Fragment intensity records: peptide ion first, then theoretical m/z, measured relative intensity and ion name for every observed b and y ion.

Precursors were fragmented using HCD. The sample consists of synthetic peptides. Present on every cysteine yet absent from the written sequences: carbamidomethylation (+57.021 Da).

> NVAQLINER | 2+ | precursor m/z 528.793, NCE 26
175.119	19	y(1)
214.119	55	b(2)
285.156	38	b(3)
304.162	5	y(2)
386.719	2	y(6)(2+)
413.214	10	b(4)
418.204	17	y(3)
422.238	5	y(7)(2+)
471.772	3	y(8)(2+)
526.298	10	b(5)
531.289	47	y(4)
639.382	3	b(6)
644.373	50	y(5)
772.431	93	y(6)
843.468	100	y(7)
882.468	2	b(8)

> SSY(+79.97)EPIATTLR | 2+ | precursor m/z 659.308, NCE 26
175.071	8	b(2)
175.119	5	y(1)
288.203	1	y(2)
386.240	9	y(7)(2+)
389.251	5	y(3)
418.101	17	b(3)
490.298	14	y(4)
547.144	31	b(4)
561.336	33	y(5)
615.792	6	y(10)(2+)
644.196	5	b(5)
674.420	6	y(6)
757.280	7	b(6)
771.472	100	y(7)
828.318	4	b(7)
900.515	18	y(8)
1143.545	16	y(9)

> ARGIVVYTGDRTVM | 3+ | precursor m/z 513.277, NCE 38
150.058	29	y(1)
228.146	6	b(2)
249.127	73	y(2)
285.167	4	b(3)
398.251	31	b(4)
497.319	100	b(5)
506.276	17	y(4)
594.828	11	b(11)(2+)
596.388	88	b(6)
621.302	10	y(5)
645.352	9	b(12)(2+)
678.324	60	y(6)
694.886	2	b(13)(2+)
759.451	18	b(7)
779.372	58	y(7)
942.435	23	y(8)
1032.547	2	b(10)
1041.503	2	y(9)

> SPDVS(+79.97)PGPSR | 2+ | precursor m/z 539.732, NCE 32
175.119	14	y(1)
185.092	20	b(2)
300.119	44	b(3)
359.204	8	y(3)
390.176	2	y(7)(2+)
399.187	10	b(4)
416.225	15	y(4)
496.216	39	y(9)(2+)
513.278	100	y(5)
680.276	19	y(6)
779.345	9	y(7)
894.372	21	y(8)

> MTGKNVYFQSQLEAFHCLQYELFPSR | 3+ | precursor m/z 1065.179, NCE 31
175.119	35	y(1)
233.095	24	b(2)
359.204	100	y(3)
418.212	29	b(4)
506.272	41	y(4)
532.255	59	b(5)
619.356	41	y(5)
631.323	47	b(6)
725.351	29	y(11)(2+)
748.399	35	y(6)
794.387	24	b(7)
834.404	24	y(13)(2+)
911.462	53	y(7)
941.455	24	b(8)
955.467	12	y(15)(2+)
1019.496	18	y(16)(2+)
1039.521	41	y(8)
1063.012	29	y(17)(2+)
1127.042	18	y(18)(2+)
1152.605	47	y(9)
1200.576	47	y(19)(2+)
1282.107	65	y(20)(2+)
1312.635	100	y(10)
1388.663	29	y(22)(2+)
1449.694	71	y(11)
1596.763	29	y(12)
1597.768	29	b(14)
1667.800	24	y(13)
1796.842	24	y(14)

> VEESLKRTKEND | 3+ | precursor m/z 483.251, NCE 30
134.045	5	y(1)
229.118	20	b(2)
248.088	3	y(2)
377.130	2	y(3)
445.738	2	y(7)(2+)
472.264	1	b(8)(2+)
502.280	3	y(8)(2+)
545.796	22	y(9)(2+)
610.318	88	y(10)(2+)
674.839	100	y(11)(2+)
762.374	3	y(6)
890.469	2	y(7)

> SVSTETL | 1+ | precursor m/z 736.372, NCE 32
132.102	26	y(1)
187.108	100	b(2)
233.150	75	y(2)
274.140	30	b(3)
362.192	14	y(3)
375.187	9	b(4)
504.230	18	b(5)
605.278	22	b(6)

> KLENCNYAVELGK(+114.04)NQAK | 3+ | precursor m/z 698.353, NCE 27
147.113	9	y(1)
218.150	6	y(2)
243.140	2	b(4)(2+)
346.208	3	y(3)
351.698	2	y(5)(2+)
371.229	4	b(3)
380.209	6	y(6)(2+)
436.751	21	y(7)(2+)
460.251	14	y(4)
461.708	33	b(7)(2+)
497.227	24	b(8)(2+)
501.272	8	y(8)(2+)
546.761	7	b(9)(2+)
550.807	10	y(9)(2+)
611.282	9	b(10)(2+)
696.335	3	b(12)(2+)
702.389	18	y(5)
759.411	100	y(6)
817.404	2	b(13)(2+)
861.915	3	y(14)(2+)
872.495	53	y(7)
922.409	31	b(7)
926.436	3	y(15)(2+)
938.455	3	b(15)(2+)
973.973	5	b(16)(2+)
982.978	4	y(16)(2+)
993.446	71	b(8)
1001.537	60	y(8)
1092.514	29	b(9)
1100.606	29	y(9)
1171.643	8	y(10)
1221.557	33	b(10)
1334.641	5	b(11)

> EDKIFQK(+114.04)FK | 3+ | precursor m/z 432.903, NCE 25
147.113	18	y(1)
245.077	2	b(2)
268.663	4	y(3)(2+)
294.181	83	y(2)
332.692	3	y(4)(2+)
373.172	2	b(3)
406.227	12	y(5)(2+)
486.256	6	b(4)
526.816	15	y(7)(2+)
536.319	100	y(3)
584.330	21	y(8)(2+)
633.324	10	b(5)
664.378	30	y(4)
761.383	9	b(6)
811.446	10	y(5)
924.530	3	y(6)